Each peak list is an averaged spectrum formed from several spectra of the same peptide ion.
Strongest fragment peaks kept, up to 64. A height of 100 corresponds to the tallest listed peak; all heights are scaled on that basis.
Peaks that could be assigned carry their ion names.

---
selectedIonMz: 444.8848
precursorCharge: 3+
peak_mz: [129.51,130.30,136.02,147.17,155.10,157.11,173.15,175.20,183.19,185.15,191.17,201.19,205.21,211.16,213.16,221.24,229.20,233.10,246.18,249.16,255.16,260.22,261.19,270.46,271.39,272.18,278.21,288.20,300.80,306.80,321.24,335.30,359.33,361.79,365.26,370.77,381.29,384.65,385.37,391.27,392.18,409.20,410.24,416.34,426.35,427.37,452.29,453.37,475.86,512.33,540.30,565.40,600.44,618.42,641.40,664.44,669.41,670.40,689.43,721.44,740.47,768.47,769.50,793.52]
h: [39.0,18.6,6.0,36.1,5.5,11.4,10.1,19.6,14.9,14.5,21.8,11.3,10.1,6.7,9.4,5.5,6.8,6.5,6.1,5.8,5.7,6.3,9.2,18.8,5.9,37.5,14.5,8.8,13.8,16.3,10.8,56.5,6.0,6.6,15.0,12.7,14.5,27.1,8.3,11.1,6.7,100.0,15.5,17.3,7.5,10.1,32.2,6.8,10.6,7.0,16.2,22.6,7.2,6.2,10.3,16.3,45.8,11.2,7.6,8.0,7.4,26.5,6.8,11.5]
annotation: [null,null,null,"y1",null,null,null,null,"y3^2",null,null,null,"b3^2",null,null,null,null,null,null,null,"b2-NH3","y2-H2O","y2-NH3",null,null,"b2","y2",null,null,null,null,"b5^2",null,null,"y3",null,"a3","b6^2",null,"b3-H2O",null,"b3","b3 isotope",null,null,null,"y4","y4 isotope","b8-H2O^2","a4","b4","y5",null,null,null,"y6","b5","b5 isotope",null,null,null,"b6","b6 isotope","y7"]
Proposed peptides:
1. RDHMEVISSMK, 0.99
Mods: none; Elemental formula: C54H93N17O18S2; Share of listed intensity explained: 59%; Bonds covered: 9 of 10; Residues whose order the peaks leave open: R1-D2

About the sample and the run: Organism: Zea mays. How were the ions fragmented? By HCD. Expect fragment mass errors of up to 0.5 m/z.